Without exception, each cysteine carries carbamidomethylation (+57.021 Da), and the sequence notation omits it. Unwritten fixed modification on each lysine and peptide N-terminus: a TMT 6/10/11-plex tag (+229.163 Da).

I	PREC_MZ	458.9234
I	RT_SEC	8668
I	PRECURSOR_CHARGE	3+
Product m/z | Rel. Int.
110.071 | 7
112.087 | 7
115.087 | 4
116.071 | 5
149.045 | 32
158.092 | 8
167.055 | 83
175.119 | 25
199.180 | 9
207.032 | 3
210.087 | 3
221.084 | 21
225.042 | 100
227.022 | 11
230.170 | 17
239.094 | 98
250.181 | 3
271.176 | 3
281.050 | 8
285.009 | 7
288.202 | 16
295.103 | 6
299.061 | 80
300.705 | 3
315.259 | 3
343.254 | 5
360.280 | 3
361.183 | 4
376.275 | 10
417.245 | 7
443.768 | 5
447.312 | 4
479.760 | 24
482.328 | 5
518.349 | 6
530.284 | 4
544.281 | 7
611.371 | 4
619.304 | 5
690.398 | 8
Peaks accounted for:
| m/z | ion |
|---|---|
| 112.087 | Imm-R-NH3 |
| 158.092 | y1-NH3 |
| 175.119 | y1 |
| 230.170 | cleaved tag |
| 250.181 | b2++ |
| 271.176 | y2-NH3 |
| 288.202 | y2 |
| 315.259 | a1 |
| 343.254 | b1 |
| 417.245 | y3 |
| 479.760 | b6++ |
| 482.328 | b2-NH3 |
| 544.281 | b7++ |
| 611.371 | b3-NH3 |
| 619.304 | y5 |
Peptide: LREQSDELR
Confidence: 0.99
PTMs: only the fixed ones; Theoretical neutral mass: 1373.7466 Da; Cleavages seen: 6 of 8; Organism: Chlamydomonas reinhardtii; Residues whose order the peaks leave open: E3-Q4, S5-D6

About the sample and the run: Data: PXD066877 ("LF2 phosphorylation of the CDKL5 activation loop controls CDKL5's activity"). Biological source: Chlamydomonas reinhardtii. Conditions of this sample: method: TMT 6-plex, Q Exactive Plus. Cleavage enzyme: trypsin. Fragmentation used: HCD.